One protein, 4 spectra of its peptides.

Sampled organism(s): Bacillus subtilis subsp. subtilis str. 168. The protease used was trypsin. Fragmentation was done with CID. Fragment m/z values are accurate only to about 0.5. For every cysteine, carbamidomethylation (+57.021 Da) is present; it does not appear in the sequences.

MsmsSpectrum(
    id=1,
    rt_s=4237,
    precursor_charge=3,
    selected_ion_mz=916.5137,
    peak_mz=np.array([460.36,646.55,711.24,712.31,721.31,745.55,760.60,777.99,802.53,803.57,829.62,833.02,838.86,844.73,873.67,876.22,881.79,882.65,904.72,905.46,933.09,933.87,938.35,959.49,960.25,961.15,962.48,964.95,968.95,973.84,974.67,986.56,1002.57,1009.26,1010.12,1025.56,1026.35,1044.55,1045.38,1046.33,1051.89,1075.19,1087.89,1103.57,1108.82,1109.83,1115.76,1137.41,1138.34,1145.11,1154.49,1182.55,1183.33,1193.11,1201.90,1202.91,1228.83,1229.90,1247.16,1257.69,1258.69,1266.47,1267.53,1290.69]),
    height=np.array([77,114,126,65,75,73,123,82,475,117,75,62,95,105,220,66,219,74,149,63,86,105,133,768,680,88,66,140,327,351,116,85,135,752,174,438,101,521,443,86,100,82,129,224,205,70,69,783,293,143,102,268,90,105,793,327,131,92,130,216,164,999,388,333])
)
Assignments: y4 at 460.36; y6 at 646.55; y7 at 745.55; y8 at 802.53; y9 at 873.67; y10 at 986.56; y11 at 1115.76; y12 at 1228.83; y15++ at 777.99; y17++ at 876.22; y18++ at 904.72; y19++ at 933.09; y20++ at 968.95; y21++ at 1025.56; y23++ at 1103.57; y25++ at 1182.55; y26++ at 1247.16; y27++ at 1290.69; b17++ at 760.60; b19++ at 881.79; b20++ at 938.35; b21++ at 973.84; b23++ at 1051.89; b27++ at 1257.69; y8 M+1 at 803.57; y12 M+1 at 1229.90
Match: PASEGTGVIAGGPVRAVLELAGVADILSK (near certain, 99%)

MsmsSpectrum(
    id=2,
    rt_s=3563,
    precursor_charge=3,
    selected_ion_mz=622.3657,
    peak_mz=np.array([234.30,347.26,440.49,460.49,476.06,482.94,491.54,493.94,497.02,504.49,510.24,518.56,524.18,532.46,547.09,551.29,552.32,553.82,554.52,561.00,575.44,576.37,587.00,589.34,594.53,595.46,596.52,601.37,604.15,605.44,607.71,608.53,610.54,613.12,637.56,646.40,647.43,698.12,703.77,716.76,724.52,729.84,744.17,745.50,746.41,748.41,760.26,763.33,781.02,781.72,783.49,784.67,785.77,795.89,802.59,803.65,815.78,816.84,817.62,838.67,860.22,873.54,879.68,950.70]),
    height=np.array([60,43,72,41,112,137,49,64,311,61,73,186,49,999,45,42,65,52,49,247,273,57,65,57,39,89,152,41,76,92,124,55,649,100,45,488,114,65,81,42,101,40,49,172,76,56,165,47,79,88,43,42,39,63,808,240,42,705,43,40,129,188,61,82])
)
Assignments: y3 at 347.26; y4 at 460.49; y5 at 575.44; y6 at 646.40; y7 at 745.50; y8 at 802.59; y9 at 873.54; y10++ at 493.94; b9 at 879.68; b9++ at 440.49; b10++ at 497.02; b11++ at 532.46; b12++ at 561.00; b13++ at 610.54; b15++ at 703.77; b16++ at 760.26; b17++ at 816.84; b18++ at 860.22; y5 M+1 at 576.37; y6 M+1 at 647.43; y7 M+1 at 746.41; y8 M+1 at 803.65
Match: GGPVRAVLELAGVADILSK (near certain, 99%)

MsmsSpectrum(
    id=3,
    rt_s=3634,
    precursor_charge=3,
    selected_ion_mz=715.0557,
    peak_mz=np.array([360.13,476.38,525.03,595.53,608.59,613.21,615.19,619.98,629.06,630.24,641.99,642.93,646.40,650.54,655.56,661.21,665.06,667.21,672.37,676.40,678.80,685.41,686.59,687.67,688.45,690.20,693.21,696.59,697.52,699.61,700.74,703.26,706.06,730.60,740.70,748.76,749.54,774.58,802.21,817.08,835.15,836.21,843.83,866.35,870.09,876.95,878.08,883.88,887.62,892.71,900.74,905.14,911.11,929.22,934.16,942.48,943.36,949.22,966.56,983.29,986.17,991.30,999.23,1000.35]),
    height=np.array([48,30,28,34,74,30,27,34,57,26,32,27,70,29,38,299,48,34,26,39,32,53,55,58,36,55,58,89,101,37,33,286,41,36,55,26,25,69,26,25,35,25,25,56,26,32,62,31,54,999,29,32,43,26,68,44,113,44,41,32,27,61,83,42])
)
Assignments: y4 at 476.38; y6 at 646.40; y7 at 774.58; y8 at 887.62; y16++ at 892.71; y17++ at 943.36; b4 at 360.13; b19++ at 999.23; y18-H2O+++ at 661.21
Match: GSNTPINMIRATLQGLSELK (near certain, 99%)

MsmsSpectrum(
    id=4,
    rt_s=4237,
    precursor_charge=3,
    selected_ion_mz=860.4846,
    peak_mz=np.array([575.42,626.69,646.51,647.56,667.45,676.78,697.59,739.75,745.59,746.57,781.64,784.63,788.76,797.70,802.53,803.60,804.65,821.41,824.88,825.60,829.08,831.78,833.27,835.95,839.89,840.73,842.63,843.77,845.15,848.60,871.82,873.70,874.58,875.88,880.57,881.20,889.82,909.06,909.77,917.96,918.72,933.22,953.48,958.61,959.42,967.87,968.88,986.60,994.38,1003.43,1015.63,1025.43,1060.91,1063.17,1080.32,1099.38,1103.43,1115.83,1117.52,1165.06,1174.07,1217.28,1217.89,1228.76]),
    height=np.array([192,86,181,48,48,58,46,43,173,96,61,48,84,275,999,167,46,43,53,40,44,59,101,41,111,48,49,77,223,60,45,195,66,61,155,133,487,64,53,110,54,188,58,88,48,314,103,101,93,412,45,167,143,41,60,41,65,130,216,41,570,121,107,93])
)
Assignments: y5 at 575.42; y6 at 646.51; y7 at 745.59; y8 at 802.53; y9 at 873.70; y10 at 986.60; y11 at 1115.83; y12 at 1228.76; y19++ at 933.22; y21++ at 1025.43; y23++ at 1103.43; b17++ at 797.70; b19++ at 889.82; b21++ at 967.87; b22++ at 1003.43; b23++ at 1060.91; b24++ at 1117.52; b25++ at 1174.07; b26++ at 1217.28; y8-H2O at 784.63; b18-H2O++ at 845.15; b19-H2O++ at 880.57; b21-H2O++ at 958.61; b22-H2O++ at 994.38; b17-H2O++ or y25+++ at 788.76; y6 M+1 at 647.56; y7 M+1 at 746.57; y8 M+1 at 803.60; y9 M+1 at 874.58
Match: SEGTGVIAGGPVRAVLELAGVADILSK (near certain, 99%)

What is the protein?
Small ribosomal subunit protein uS5 (rpsE, P21467).

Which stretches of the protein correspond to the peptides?
PASEGTGVIAGGPVRAVLELAGVADILSK (98-126), SEGTGVIAGGPVRAVLELAGVADILSK (100-126), GGPVRAVLELAGVADILSK (108-126), GSNTPINMIRATLQGLSELK (129-148).

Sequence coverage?
30% coverage, from 49 of 166 residues.